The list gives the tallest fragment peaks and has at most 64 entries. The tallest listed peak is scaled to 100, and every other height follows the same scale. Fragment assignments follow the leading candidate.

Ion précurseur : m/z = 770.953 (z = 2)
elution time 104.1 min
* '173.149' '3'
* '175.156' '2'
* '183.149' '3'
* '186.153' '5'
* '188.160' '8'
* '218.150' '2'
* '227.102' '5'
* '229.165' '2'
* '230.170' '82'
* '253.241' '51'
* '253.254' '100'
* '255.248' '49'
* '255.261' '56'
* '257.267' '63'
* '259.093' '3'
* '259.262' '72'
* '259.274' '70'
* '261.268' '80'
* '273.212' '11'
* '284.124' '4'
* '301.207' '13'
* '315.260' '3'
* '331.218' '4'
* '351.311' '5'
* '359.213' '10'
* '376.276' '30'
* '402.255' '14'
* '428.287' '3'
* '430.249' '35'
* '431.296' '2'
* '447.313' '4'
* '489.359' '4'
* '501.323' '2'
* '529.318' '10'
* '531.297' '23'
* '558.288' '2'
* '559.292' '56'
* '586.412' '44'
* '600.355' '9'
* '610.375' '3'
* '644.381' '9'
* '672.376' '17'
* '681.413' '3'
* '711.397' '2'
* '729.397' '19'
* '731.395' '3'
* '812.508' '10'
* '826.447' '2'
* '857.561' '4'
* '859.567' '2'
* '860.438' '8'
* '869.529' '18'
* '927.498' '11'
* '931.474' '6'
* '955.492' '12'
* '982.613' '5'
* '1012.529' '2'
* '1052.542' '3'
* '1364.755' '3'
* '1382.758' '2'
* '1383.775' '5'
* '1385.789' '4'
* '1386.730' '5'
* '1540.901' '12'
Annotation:
376.276  y1 +K(+229.16)
489.359  y2 +L
586.412  y3 +P
812.508  y5 +PE
869.529  y6 +G
982.613  y7 +I
301.207  b1 +(+229.16)-A
430.249  b2 +E
559.292  b3 +E
672.376  b4 +I
729.397  b5 +G
826.447  b6 +P
955.492  b7 +E
1052.542  b8 +P
273.212  a1
402.255  a2
531.297  a3
644.381  a4
927.498  a7
1540.901  prec
284.124  int. GPE
230.170  tag ion
Plausible peptides:
1) (+229.16)-AEEIGPEPLK(+229.16) | 0.99
Mods: a TMT 6/10/11-plex tag on the N-terminus and a TMT 6/10/11-plex tag on K10; Calculated monoisotopic mass: 1539.8914 Da; Intensity explained: 39%; From protein: Cob(I)alamin adenosyltransferase (MGAL_10B068940, A0A8B6H895); Residues: 61-70; Taxon: Mytilus galloprovincialis; Residues the ladder does not order: none

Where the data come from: The sample analysed here came from Mytilus galloprovincialis. Conditions of this sample: material: oocytes; multiplexed conditions: seawater control, DMSO 1.5 M, ethylene glycol 1.5 M, each cryoprotectant with flash freezing or monitored slow freezing; fraction: 3. Digestion protease: trypsin. The mass spectrometer used for acquisition was LTQ Orbitrap Elite.